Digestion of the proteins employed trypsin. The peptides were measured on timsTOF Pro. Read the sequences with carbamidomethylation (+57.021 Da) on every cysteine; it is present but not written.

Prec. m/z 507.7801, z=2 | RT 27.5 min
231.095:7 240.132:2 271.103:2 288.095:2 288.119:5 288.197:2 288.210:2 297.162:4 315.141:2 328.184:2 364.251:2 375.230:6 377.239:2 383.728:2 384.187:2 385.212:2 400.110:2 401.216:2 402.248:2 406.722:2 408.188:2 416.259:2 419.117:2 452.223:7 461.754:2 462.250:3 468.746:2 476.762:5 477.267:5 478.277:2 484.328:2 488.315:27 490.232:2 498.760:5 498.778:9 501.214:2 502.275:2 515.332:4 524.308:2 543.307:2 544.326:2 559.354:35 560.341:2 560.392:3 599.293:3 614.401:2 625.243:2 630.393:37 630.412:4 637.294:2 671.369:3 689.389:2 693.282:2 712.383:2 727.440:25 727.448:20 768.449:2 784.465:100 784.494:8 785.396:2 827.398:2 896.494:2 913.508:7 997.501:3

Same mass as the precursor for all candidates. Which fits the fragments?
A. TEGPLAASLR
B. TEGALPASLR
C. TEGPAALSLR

The peptide is TEGPAALSLR (C). How many b and y ions match? 7 for A, 6 for B and 9 for C.

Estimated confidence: secure, 99%
Peaks accounted for:
ion	m/z
b2	231.10
int(PAA)	240.13
b3	288.12
y3	375.23
y8-H2O++	383.73
y4	488.32
prec-H2O++	498.78
y5	559.35
y6	630.39
y7	727.45
y8	784.47
y9-NH3	896.49
y9	913.51